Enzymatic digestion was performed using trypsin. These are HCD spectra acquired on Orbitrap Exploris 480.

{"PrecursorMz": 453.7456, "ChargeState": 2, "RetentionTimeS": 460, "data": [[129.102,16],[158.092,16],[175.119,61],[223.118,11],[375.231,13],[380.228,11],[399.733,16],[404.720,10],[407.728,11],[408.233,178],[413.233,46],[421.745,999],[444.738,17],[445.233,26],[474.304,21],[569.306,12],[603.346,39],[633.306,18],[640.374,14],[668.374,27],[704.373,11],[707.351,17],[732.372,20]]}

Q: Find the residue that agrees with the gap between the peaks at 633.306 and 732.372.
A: Gap of 99.066 observed, consistent with residue mass 99.068 for valine (V).

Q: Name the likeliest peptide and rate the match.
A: M[Oxidation]REVTVR
Estimated probability: 99%
Other contenders: none

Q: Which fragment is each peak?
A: 158.092 y1-NH3; 175.119 y1; 375.231 y3; 380.228 y6++; 421.745 precursor-CH4SO++; 444.738 precursor-H2O++; 445.233 precursor-NH3++; 474.304 y4; 569.306 b5-CH4SO; 603.346 y5; 633.306 b5; 668.374 b6-CH4SO; 704.373 a6; 732.372 b6

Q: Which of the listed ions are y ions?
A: y1, y3, y4, y5 and y6.

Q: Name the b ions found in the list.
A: b5 and b6.

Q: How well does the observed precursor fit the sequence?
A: By calculation the m/z is 453.7449, which means an error of +1.5 ppm.